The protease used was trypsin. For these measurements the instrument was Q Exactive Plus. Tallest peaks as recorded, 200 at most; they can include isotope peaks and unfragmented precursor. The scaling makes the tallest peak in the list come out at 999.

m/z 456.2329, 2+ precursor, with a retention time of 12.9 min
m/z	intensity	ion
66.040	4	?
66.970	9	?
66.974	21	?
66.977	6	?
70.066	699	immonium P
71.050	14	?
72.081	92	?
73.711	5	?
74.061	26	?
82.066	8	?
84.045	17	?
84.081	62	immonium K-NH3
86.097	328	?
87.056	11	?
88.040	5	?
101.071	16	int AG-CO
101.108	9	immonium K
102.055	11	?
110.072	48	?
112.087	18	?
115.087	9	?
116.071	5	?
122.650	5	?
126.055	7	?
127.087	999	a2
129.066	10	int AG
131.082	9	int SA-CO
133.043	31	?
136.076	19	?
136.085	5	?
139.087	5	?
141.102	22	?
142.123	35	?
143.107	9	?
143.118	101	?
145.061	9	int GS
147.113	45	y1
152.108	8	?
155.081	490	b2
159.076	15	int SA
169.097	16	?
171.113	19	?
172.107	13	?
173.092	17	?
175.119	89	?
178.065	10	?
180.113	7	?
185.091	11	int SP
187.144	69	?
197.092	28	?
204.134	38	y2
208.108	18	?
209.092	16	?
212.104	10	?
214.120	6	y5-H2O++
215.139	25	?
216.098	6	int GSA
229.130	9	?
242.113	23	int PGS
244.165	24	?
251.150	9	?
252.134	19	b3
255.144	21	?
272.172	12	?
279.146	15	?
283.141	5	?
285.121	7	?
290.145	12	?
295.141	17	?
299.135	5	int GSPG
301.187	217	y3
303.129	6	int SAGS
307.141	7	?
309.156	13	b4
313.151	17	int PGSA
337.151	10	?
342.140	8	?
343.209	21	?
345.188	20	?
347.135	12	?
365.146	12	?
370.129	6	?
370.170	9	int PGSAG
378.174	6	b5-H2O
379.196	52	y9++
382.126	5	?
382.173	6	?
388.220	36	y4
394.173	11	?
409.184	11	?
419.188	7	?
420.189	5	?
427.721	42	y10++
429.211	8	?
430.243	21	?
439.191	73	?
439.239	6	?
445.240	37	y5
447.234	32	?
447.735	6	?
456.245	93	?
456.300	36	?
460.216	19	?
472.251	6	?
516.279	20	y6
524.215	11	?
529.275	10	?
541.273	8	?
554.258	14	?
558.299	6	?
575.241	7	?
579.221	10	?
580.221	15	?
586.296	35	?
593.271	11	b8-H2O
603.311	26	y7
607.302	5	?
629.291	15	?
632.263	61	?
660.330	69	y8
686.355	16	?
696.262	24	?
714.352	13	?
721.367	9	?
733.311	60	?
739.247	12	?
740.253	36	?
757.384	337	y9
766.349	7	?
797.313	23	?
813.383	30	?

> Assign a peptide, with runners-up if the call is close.
* GPPGSAGSPGK, 0.99